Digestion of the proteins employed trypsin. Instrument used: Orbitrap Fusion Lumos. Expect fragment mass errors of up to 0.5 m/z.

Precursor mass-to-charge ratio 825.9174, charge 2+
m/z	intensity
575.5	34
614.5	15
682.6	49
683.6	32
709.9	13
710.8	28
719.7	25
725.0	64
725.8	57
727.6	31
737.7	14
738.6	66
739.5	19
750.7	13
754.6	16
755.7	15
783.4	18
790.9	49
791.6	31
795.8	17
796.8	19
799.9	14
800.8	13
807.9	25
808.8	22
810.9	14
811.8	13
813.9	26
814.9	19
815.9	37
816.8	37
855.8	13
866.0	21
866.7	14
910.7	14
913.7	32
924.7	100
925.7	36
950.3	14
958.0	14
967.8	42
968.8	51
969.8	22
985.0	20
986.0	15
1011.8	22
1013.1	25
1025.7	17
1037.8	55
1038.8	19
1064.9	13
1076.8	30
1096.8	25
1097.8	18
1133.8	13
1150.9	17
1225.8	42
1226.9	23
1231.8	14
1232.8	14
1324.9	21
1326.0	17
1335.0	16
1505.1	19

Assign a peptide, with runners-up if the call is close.
1) LEEELLWYGEEIK (prob. 99%)

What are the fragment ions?
  575.5 y5
  614.5 b5
  727.6 b6
  738.6 y6
  739.5 y6 M+1
  913.7 b7
  924.7 y7
  925.7 y7 M+1
  1037.8 y8
  1038.8 y8 M+1
  1076.8 b8
  1133.8 b9
  1150.9 y9
  1505.1 b12

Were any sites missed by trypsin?
There are none.

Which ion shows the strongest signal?
m/z 924.7, ion y7, the last 7 residues (WYGEEIK), charge 1+.